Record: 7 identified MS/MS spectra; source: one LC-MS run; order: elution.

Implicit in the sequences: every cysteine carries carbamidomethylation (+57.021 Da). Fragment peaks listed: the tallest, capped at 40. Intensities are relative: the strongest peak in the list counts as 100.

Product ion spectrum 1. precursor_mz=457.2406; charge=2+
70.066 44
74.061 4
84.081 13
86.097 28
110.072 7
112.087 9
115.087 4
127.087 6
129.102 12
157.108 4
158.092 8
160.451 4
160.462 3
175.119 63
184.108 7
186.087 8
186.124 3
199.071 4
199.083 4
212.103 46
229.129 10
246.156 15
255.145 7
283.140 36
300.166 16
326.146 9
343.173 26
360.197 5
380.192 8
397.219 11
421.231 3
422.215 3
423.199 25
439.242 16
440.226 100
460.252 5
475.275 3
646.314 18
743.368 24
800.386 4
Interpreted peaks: {"immonium P": 70.066, "immonium K-17": 84.081, "immonium L/I": 86.097, "y(1)-18": 129.102, "y(4)": 460.252, "y(6)": 646.314, "y(7)": 743.368, "y(8)": 800.386}
Top candidate: IGPGEANQK
ID confidence: almost certain
Also possible: nothing close
Elemental formula: C38H64N12O14 | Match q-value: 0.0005

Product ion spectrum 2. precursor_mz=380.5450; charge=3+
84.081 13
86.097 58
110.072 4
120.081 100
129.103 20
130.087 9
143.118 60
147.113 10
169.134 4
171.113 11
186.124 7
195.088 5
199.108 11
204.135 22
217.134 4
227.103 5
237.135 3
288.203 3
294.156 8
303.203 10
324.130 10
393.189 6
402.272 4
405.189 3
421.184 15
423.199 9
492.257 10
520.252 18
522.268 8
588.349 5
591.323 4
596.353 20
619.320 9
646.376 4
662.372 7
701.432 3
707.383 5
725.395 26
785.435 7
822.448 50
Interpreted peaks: {"immonium K-17": 84.081, "immonium L/I": 86.097, "immonium H": 110.072, "immonium F": 120.081, "y(1)-18": 129.103, "y(1)-17": 130.087, "a(2)": 143.118, "y(1)": 147.113, "b(2)": 171.113, "y(2)-18": 186.124, "GH internal": 195.088, "PE-28 internal": 199.108, "y(2)": 204.135, "PE internal": 227.103, "HV internal": 237.135, "GHV internal": 294.156, "y(3)": 303.203, "EGH internal": 324.130, "y(4)": 402.272, "PEGH internal": 421.184, "EGHV internal": 423.199, "PEGHV internal": 520.252, "y(6)": 596.353, "PEGHVV internal": 619.320, "y(7)-18": 707.383, "y(7)": 725.395, "y(8)": 822.448}
Top candidate: GLFPEGHVVGK
ID confidence: almost certain
Also possible: nothing close
Elemental formula: C53H82N14O14 | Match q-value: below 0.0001 | Source protein: Efflux ABC transporter, permease protein (FUT82_12185, A0A0B7GX42)

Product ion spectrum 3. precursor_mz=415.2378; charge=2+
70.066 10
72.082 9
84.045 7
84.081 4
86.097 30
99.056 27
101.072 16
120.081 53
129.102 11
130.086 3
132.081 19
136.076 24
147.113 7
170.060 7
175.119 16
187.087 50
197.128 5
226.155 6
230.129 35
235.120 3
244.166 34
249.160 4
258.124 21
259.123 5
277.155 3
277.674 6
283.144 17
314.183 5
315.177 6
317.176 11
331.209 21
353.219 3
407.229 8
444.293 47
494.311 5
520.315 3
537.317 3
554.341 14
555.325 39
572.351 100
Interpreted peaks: {"immonium V": 72.082, "immonium Q-17": 84.045, "immonium L/I": 86.097, "immonium Q": 101.072, "y(1)": 175.119, "a(2)": 230.129, "b(2)": 258.124, "y(3)-17": 314.183, "y(3)": 331.209, "y(4)": 444.293, "y(5)-17": 555.325, "y(5)": 572.351}
Top candidate: AWQLGVR
ID confidence: almost certain
Also possible: nothing close
Elemental formula: C38H60N12O9 | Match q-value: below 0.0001

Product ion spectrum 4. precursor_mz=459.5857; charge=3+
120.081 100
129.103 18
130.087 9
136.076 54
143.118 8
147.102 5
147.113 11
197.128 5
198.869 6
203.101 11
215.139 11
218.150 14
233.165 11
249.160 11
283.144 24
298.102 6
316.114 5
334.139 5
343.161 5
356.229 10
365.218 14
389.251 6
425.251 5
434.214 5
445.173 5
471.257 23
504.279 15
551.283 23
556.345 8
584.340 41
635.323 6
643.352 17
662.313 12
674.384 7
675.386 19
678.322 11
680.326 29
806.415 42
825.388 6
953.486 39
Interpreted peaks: {"immonium F": 120.081, "y(1)-18": 129.103, "y(1)-17": 130.087, "y(1)": 147.113, "y(2)": 218.150, "EGE-18 internal": 298.102, "EGE internal": 316.114, "GEF internal": 334.139, "NID internal": 343.161, "b(3)": 356.229, "y(3)": 365.218, "b(4)": 471.257, "y(5)": 551.283, "a(5)": 556.345, "b(5)": 584.340, "y(6)-18": 662.313, "y(6)": 680.326}
Top candidate: KNIDILEGEFAK
ID confidence: almost certain
Also possible: nothing close
Elemental formula: C62H101N15O20 | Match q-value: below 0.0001 | Source protein: Uncharacterized protein (FUT82_04485, A0A0B7GW31)

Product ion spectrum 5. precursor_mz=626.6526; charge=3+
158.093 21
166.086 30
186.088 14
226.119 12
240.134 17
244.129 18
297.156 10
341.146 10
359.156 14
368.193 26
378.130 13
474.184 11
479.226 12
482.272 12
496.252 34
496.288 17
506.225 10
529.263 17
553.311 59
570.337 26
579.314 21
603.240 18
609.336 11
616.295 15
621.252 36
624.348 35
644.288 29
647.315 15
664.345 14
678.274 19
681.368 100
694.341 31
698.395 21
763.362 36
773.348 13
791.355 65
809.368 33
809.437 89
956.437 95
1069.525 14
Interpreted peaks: {"a(2)": 158.093, "y(1)": 166.086, "b(2)": 186.088, "PAA internal": 240.134, "DK internal": 244.129, "b(3)-17": 297.156, "DDK internal": 359.156, "PAAQ internal": 368.193, "FDD internal": 378.130, "DDKD internal": 474.184, "b(5)": 482.272, "PAAQQ internal": 496.252, "FDDK internal": 506.225, "b(6)": 553.311, "y(5)": 579.314, "PAAQQI internal": 609.336, "b(7)-17": 664.345, "b(7)": 681.368, "y(6)": 694.341, "b(14)-17^2": 763.362, "y(7)-18": 791.355, "y(7)": 809.368, "y(8)": 956.437, "y(9)": 1069.525}
Top candidate: NAKPAAQQIFDDKDGLF
ID confidence: almost certain
Also possible: nothing close
Elemental formula: C84H128N22O27 | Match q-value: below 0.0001 | Source protein: Protein RecA (recA, A0A0B7H0C5)

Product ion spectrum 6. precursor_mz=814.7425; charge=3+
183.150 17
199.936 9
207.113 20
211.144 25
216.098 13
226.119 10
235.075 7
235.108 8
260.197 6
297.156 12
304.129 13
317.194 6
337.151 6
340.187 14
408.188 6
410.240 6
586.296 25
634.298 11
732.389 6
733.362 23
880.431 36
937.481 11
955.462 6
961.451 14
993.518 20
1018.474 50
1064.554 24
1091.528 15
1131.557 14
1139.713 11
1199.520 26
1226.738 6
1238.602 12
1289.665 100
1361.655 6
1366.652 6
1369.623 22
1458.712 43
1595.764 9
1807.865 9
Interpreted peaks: {"a(2)": 207.113, "b(2)": 235.108, "b(3)-18": 304.129, "y(10)": 1091.528, "y(11)": 1238.602, "y(12)": 1366.652, "y(16)": 1807.865}
Top candidate: SFSVLTNVDLQFGSITDRGEEK
ID confidence: highly likely
Also possible: nothing close
Elemental formula: C106H168N28O38 | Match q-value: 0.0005 | Source protein: Oligopeptidase F (pepF, A0A0B7GXV6)

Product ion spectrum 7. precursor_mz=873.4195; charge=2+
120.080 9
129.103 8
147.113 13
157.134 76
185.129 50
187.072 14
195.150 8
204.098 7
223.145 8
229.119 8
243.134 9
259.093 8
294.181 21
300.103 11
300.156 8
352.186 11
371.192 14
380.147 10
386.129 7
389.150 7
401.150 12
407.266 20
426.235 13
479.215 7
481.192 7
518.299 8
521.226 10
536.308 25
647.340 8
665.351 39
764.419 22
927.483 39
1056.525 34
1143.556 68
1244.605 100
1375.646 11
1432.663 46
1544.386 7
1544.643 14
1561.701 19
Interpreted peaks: {"immonium F": 120.080, "y(1)-18": 129.103, "y(1)": 147.113, "a(2)": 157.134, "b(2)": 185.129, "EG internal": 187.072, "VE internal": 229.119, "LE internal": 243.134, "EE internal": 259.093, "y(2)": 294.181, "LEG internal": 300.156, "b(4)": 371.192, "SEY internal": 380.147, "y(3)": 407.266, "SEYV internal": 479.215, "TSEY internal": 481.192, "y(4)-18": 518.299, "EYVE internal": 521.226, "y(4)": 536.308, "y(5)-18": 647.340, "y(5)": 665.351, "y(6)": 764.419, "y(7)": 927.483, "y(8)": 1056.525, "y(9)": 1143.556, "y(10)": 1244.605, "y(11)": 1375.646, "y(12)": 1432.663, "y(13)": 1561.701}
Top candidate: ALEGMTSEYVEELFK
ID confidence: almost certain
Also possible: nothing close
Elemental formula: C78H120N16O27S | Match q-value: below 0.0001 | Source protein: Transcription termination/antitermination protein NusA (nusA, A0A0B7GWF1)

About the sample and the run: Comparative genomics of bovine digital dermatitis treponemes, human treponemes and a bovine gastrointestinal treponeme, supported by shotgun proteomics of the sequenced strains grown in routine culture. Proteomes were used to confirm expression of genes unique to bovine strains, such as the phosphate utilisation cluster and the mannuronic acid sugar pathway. Conditions of this sample: organism: Treponema phagedenis; material: cell pellet. Peptides were produced with trypsin as the protease. MS/MS acquired on Q Exactive.